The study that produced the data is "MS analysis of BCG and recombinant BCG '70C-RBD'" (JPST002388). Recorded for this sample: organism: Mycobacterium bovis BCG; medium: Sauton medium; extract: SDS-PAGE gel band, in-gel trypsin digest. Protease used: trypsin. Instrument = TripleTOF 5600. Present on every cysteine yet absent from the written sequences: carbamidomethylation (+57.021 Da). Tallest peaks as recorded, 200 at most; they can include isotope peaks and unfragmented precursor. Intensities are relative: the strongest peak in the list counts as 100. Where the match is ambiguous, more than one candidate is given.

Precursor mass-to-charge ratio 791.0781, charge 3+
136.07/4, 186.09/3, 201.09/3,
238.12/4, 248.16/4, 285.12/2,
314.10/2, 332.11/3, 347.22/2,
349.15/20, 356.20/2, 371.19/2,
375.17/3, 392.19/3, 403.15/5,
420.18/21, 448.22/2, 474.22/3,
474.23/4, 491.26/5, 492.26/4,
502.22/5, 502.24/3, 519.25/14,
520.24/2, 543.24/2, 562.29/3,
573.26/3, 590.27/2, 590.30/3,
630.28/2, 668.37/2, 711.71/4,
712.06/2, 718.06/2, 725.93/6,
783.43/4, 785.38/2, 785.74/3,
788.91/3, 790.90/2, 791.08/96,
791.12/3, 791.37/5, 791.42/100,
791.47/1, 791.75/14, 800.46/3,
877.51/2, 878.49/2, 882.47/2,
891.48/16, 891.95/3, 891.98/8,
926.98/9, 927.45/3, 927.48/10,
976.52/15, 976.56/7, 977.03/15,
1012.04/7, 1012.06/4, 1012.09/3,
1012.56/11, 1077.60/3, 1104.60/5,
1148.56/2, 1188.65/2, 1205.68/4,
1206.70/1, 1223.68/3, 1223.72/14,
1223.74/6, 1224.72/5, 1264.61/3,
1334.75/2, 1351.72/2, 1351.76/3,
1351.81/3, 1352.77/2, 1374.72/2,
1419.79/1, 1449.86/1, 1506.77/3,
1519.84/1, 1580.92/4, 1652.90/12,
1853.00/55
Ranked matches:
* YGQAVAESDVQPLGRPNIEVTK, probability 99%
Modifications: none | Molecular formula: C103H167N29O35 | Theoretical neutral mass: 2370.2179 Da | Error: -2.3 ppm | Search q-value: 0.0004 | Precursor neutral mass: 2370.212 Da | Residues whose order the peaks leave open: G2-Q3, P12-R15, P16-N17, I18-E19, T21-K22
Identified fragments:
136.07,Imm-Y
201.09,internal AE
248.16,y2
347.22,y3
349.15,b3
371.19,internal AVAE
392.19,a4
403.15,internal AESD
420.18,b4
502.22,b5-NH3
519.25,b5
573.26,b6-NH3
590.30,b6
725.93,y13(2+)
783.43,y14(2+)
791.08,p(3+)
791.42,p(3+) M+1
791.75,p(3+) M+2
800.46,y7
882.47,y16-H2O(2+)
891.48,y16(2+)
891.95,b17(2+)
891.98,y16(2+) M+1
926.98,y17(2+)
927.48,y17(2+) M+1
976.52,y18(2+)
977.03,y18(2+) M+1
1012.04,y19(2+)
1104.60,y21(2+)
1205.68,y11-H2O
1223.72,y11
1224.72,y11 M+1
1334.75,y12-NH3
1351.76,y12
1352.77,y12 M+1
1652.90,y15
1853.00,y17